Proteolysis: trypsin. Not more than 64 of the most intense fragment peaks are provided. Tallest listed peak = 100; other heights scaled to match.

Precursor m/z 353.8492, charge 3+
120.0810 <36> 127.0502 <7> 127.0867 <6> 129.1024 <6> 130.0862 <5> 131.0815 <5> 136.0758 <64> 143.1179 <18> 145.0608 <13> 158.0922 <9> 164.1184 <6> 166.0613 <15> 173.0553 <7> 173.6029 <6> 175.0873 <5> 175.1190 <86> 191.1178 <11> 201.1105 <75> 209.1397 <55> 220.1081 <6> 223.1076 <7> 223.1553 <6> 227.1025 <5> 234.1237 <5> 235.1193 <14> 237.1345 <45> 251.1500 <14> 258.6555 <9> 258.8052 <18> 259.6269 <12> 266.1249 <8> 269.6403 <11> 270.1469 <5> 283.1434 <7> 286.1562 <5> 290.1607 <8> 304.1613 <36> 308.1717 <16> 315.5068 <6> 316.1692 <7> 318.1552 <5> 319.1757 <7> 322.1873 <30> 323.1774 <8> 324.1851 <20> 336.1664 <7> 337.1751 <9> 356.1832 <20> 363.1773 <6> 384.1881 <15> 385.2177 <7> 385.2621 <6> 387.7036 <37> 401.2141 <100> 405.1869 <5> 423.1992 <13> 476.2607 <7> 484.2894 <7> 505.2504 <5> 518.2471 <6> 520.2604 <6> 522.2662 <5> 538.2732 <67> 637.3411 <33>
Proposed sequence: DGLHVHPER - 99%
Chemical formula: C45H70N16O14
Precursor mass error: +0.0 ppm
Cleavages seen: 8 of 8
Protein match: Cilia- and flagella-associated protein 52 (PTSG_08270, F2UIH6)
Location: 18-26
Peak annotations:
a2	145.0608
y1-NH3	158.0922
b2	173.0553
y1	175.1190
y3(2+)	201.1105
internal HV-CO	209.1397
internal LH-CO	223.1553
internal PE	227.1025
internal HP	235.1193
internal HV	237.1345
internal LH	251.1500
y6(3+)	258.8052
y4(2+)	269.6403
y2	304.1613
internal GLH	308.1717
y8(3+)	315.5068
y5(2+)	319.1757
y3-NH3	384.1881
y6(2+)	387.7036
y3	401.2141
b4-H2O	405.1869
b4	423.1992
y4-H2O	520.2604
b5	522.2662
y4	538.2732
y5	637.3411